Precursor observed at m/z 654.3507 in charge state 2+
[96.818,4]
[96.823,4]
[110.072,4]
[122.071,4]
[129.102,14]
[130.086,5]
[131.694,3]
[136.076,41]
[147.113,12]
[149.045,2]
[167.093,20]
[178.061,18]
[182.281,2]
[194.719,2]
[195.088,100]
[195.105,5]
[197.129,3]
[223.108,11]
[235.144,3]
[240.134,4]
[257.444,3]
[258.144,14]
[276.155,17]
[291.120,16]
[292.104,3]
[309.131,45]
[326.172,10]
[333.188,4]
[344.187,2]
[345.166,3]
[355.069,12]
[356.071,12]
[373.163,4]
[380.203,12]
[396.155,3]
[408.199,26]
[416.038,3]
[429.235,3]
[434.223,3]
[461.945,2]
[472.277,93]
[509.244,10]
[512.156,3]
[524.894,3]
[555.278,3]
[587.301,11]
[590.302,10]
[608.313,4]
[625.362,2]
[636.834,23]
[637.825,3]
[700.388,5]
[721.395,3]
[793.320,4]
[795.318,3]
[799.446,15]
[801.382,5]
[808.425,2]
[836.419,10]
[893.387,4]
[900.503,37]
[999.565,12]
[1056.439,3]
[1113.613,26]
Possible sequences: {"GHNVTVIDPVEK": "very high, 99%"}
Elemental formula: C57H94N16O19
Theoretical neutral mass: 1306.6881 Da
Share of listed intensity explained: 72%
Cleavages seen: 9 of 11
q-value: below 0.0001
Source protein: Bifunctional aspartokinase/homoserine dehydrogenase 1 (thrA, P00561)
Residues: 142-153
Organism: Escherichia coli
Neutral mass: 1306.687 Da
Residues the ladder does not order: G1-H2, P9-V10
Peak identities: 195.09 b(2)+, 472.28 y(4)+, 309.13 b(3)+, 900.50 y(8)+, 408.20 b(4)+, 1113.61 y(10)+, 167.09 a(2)+, 276.16 y(2)+, 291.12 b(3)-H2O+, 799.45 y(7)+, 258.14 y(2)-H2O+, 129.10 y(1)-H2O+, 147.11 y(1)+, 380.20 a(4)+, 999.57 y(9)+, 587.30 y(5)+, 590.30 b(6)-H2O+, 509.24 b(5)+, 326.17 IDP internal, 836.42 b(8)+, 700.39 y(6)+, 130.09 y(1)-NH3+, 110.07 Imm-H, 608.31 b(6)+, 721.40 b(7)+, 292.10 b(3)-NH3+, 197.13 PV internal, 429.24 TVID internal, 808.43 a(8)+

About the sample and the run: Species of origin: Escherichia coli. Sample details: strain: K-12; material: cell pellet; medium: M9 minimal medium with glucose. The digest was prepared with trypsin. Fragmentation was carried out by HCD, with Q Exactive Plus as the instrument.